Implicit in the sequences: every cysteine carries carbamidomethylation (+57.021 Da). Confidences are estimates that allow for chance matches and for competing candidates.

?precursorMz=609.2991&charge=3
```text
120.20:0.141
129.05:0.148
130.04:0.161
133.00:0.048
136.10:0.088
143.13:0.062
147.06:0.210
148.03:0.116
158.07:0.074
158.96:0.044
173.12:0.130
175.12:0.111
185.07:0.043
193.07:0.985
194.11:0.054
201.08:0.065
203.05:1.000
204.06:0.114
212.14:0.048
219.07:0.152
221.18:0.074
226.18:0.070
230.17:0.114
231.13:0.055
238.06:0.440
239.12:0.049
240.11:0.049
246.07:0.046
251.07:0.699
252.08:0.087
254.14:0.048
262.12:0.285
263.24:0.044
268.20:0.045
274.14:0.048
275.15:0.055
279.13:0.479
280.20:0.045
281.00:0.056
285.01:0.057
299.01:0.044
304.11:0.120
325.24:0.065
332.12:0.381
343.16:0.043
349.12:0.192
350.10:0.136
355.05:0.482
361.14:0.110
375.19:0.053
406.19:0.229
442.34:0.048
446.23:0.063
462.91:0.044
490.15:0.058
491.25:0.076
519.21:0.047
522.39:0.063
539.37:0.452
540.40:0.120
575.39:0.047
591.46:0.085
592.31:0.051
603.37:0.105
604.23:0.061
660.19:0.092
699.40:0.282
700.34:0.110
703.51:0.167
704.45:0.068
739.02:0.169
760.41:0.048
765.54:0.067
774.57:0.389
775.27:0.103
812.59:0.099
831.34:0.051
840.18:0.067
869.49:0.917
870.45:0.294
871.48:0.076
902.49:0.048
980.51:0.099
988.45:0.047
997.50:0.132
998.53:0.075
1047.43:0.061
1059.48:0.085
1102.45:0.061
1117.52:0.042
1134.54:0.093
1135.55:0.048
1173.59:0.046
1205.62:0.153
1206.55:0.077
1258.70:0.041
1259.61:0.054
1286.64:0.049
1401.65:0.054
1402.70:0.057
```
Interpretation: FMAASIASSNRDEALDK (firm)
Calculated mass: 1824.8676 Da; Precursor mass error: +4.3 ppm; Cleavages seen: 13 of 16; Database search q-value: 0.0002; Residues whose order the peaks leave open: F1-M2, S9-N10, R11-D12
Marked peaks:
mz,ion
129.05,y1-18
130.04,y1-17
147.06,y1
251.07,a2
262.12,y2
279.13,b2
332.12,b3-18
375.19,y3
446.23,y4
490.15,b5-18
575.39,y5
660.19,y12(2+)
703.51,y13(2+)
739.02,y14(2+)
774.57,y15(2+)
980.51,b10
1047.43,y9
1117.52,y10-17
1134.54,y10
1135.55,y10+i
1205.62,y11
1206.55,y11+i

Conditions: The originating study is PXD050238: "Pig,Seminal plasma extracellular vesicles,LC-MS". The sample was taken from Sus scrofa domesticus. Experimental condition: strain: Yorkshire; material: seminal plasma extracellular vesicles; extract: ultracentrifugation-isolated vesicles, urea lysis, FASP trypsin digest. Cleavage enzyme: trypsin. MS2 spectra: HCD, acquired on Orbitrap Fusion. Low-resolution MS/MS; allow 0.5 m/z on fragment masses.